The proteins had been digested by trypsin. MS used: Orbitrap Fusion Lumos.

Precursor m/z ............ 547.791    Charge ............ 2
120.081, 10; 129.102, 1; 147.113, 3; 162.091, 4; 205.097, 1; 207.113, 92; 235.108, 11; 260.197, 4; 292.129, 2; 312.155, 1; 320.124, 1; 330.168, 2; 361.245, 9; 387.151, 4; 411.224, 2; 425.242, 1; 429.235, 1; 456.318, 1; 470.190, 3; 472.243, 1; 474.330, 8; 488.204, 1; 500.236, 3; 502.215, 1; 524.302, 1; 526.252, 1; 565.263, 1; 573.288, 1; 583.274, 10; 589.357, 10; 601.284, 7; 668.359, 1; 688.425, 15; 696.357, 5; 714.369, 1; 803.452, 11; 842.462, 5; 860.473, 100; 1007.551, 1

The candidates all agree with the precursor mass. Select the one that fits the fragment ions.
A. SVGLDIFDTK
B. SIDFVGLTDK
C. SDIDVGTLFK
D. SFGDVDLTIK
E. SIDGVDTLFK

Option D, SFGDVDLTIK. b and y ion matches: 3 for A, 2 for B, 2 for C, 11 for D and 3 for E.

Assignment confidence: 99%
Fragment annotation: {"immonium F": 120.081, "y1-H2O": 129.102, "y1": 147.113, "int(FG)": 205.097, "a2": 207.113, "b2": 235.108, "y2": 260.197, "b3": 292.129, "int(DLT-H2O)": 312.155, "int(FGD)": 320.124, "int(DLT)": 330.168, "y3": 361.245, "int(GDVD)": 387.151, "int(VDLT)": 429.235, "y4-H2O": 456.318, "y4": 474.330, "y5": 589.357, "y6": 688.425, "y7": 803.452, "y8-H2O": 842.462, "y8": 860.473, "y9": 1007.551}